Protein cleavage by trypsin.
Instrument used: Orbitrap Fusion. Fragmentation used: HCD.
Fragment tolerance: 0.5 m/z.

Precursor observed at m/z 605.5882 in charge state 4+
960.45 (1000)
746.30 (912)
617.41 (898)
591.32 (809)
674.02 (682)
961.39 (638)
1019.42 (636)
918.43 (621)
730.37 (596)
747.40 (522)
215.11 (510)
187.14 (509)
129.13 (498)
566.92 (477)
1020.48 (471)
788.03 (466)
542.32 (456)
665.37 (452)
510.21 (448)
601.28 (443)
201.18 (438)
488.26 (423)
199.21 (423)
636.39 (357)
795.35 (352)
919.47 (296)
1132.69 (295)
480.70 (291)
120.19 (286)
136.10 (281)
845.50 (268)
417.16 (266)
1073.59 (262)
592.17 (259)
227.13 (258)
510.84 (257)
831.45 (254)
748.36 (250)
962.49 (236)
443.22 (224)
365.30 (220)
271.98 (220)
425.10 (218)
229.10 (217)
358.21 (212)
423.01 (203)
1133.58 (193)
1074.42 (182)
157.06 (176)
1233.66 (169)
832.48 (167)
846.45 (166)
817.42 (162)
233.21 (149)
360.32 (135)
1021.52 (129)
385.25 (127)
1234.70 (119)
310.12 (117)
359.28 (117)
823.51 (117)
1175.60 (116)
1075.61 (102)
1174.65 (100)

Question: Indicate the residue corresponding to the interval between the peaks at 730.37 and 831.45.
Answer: It works out to 101.08, which fits threonine (T) (residue mass 101.05).

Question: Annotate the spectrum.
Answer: [(960.45, "b9"), (746.30, "b7"), (617.41, "y11^2+"), (674.02, "y12^2+"), (961.39, "b9 iso1"), (1019.42, "y9"), (918.43, "y8"), (730.37, "y6"), (747.40, "b7 iso1"), (129.13, "y1-H2O"), (566.92, "y10^2+"), (1020.48, "y9 iso1"), (788.03, "y14^2+"), (542.32, "b5"), (510.21, "y9^2+"), (601.28, "y5"), (488.26, "y4"), (795.35, "b15^2+"), (919.47, "y8 iso1"), (1132.69, "y10"), (480.70, "b9^2+"), (845.50, "b8 or b16^2+"), (417.16, "y3"), (1073.59, "b10"), (831.45, "y7"), (443.22, "a4"), (358.21, "b3"), (1133.58, "y10 iso1"), (1074.42, "b10 iso1"), (1233.66, "y11"), (832.48, "y7 iso1"), (817.42, "a8"), (1234.70, "y11 iso1")]

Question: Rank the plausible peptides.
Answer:
  NSRIAFGVDLLTLTSTEIANRK	confident, 99%

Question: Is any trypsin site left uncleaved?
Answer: 2 in total, after R3 and R21.